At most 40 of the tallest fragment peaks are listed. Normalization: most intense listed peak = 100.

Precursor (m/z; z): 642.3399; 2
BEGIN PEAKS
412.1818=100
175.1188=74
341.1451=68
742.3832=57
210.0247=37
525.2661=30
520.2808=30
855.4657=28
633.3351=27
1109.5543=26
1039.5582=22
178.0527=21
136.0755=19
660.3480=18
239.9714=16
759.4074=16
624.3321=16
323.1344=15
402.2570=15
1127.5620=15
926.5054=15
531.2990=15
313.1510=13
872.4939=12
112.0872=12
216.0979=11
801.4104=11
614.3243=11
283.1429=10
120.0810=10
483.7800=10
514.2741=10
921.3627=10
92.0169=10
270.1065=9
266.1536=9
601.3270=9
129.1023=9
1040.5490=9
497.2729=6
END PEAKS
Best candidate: (pyro)-QASAAIVEEARR (confidence 0.99)
Molecular formula: C53H90N18O19
Share of listed intensity explained: 68%
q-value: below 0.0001
Protein: Peptidase inhibitor I78 family protein (PA1969, Q9I2D5)
Residues: 78-89
Precursor neutral mass: 1282.665 Da
Stretches of unproven order: Q1-S3, A10-R11
Identified fragments: 112.0872 [immonium R-NH3]; 175.1188 [y1]; 270.1065 [b3]; 313.1510 [a4]; 323.1344 [b4-H2O]; 341.1451 [b4]; 402.2570 [y3]; 412.1818 [b5]; 497.2729 [a6]; 514.2741 [y4-NH3]; 525.2661 [b6]; 531.2990 [y4]; 624.3321 [b7]; 633.3351 [prec-H2O^2]; 660.3480 [y5]; 742.3832 [y6-NH3]; 759.4074 [y6]; 855.4657 [y7-NH3]; 872.4939 [y7]; 926.5054 [y8-NH3]; 1109.5543 [b11]

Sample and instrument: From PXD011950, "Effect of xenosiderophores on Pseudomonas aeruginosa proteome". The biological material was derived from Pseudomonas aeruginosa PAO1. Sample details: strain: PAO1; material: cell lysate; medium: iron-starvation medium. Proteins were proteolysed with trypsin. For these measurements the instrument was Q Exactive.